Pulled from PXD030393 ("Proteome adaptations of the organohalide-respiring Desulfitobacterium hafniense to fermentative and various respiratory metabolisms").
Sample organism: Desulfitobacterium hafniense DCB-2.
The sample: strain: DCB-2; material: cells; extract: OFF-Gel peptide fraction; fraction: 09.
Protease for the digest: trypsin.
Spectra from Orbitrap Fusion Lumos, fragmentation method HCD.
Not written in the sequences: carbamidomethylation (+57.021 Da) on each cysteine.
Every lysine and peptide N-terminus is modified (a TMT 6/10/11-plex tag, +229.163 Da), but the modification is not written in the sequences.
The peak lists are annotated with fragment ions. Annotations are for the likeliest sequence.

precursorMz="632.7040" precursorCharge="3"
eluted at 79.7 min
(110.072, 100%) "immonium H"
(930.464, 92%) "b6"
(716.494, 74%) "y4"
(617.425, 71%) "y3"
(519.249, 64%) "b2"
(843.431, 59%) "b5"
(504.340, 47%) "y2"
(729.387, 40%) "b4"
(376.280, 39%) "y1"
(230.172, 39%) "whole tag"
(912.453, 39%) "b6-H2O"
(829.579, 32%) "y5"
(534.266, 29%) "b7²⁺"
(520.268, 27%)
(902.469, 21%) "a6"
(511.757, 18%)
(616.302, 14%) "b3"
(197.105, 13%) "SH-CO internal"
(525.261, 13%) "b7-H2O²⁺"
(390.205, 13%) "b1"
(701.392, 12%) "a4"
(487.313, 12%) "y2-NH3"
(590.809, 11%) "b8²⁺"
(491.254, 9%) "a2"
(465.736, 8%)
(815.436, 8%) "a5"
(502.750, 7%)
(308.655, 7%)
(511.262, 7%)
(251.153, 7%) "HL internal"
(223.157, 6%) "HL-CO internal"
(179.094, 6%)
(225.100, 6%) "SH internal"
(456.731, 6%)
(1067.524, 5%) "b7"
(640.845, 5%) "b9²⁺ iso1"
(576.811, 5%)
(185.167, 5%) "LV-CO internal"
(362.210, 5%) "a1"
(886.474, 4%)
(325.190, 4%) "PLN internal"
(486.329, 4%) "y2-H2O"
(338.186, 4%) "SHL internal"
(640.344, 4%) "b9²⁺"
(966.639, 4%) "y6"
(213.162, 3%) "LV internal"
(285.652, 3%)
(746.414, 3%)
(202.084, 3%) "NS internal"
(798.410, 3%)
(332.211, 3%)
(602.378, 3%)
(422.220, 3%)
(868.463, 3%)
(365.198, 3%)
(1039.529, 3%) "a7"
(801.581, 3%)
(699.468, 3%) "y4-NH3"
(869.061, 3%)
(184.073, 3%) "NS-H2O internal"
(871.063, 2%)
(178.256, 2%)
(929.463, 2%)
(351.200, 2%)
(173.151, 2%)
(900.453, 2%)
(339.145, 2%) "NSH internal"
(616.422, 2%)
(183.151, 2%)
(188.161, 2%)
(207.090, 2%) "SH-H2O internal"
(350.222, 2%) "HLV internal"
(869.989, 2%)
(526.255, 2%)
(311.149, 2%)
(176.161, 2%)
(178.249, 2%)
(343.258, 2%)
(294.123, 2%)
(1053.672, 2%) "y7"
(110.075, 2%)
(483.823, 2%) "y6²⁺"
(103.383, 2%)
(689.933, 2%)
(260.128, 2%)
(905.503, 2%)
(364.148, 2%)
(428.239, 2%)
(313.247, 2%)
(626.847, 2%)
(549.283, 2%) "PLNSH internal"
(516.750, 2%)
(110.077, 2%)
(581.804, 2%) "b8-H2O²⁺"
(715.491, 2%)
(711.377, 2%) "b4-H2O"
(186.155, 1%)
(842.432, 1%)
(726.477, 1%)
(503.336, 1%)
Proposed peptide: CEPLNSHLVLQK
Est. probability: 99%
Modified residues: only the fixed ones
Elemental formula: C78[13C]8H144N20[15N]2O23S
Calculated mass: 1895.0704 Da
Intensity explained: 84%
Taxon: Desulfitobacterium hafniense
Observed mass: 1895.090 Da